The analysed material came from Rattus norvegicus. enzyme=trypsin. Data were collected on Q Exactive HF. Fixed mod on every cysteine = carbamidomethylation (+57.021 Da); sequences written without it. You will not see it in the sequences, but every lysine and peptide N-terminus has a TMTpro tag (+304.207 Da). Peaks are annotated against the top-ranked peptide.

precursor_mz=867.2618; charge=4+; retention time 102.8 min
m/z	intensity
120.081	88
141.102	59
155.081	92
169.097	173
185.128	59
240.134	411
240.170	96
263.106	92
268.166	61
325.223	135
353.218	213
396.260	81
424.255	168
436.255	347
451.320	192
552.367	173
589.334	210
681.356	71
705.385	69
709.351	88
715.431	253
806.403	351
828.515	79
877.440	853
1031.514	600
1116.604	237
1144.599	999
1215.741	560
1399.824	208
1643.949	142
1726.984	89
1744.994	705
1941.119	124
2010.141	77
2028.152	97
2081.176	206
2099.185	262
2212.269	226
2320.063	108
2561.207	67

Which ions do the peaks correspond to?
120.081 (imm. F), 451.320 (y1), 552.367 (y2), 715.431 (y3), 828.515 (y4), 1215.741 (b5), 1399.824 (b7), 1643.949 (b9), 1726.984 (b10-H2O), 1744.994 (b10), 1941.119 (b12), 2010.141 (b13-H2O), 2028.152 (b13), 2081.176 (b14-H2O), 2099.185 (b14), 2212.269 (b15)

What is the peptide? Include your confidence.
AM[Oxidation]IFKPSPFTPVSALLLAEIYTK
Conf.: 99%

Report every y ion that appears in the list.
y1, y2, y3 and y4.

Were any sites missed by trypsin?
Zero missed sites.

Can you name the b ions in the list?
b5, b7, b9, b10, b12, b13, b14 and b15.

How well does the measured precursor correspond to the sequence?
Against the calculated m/z of 867.2617, the error is +0.1 ppm.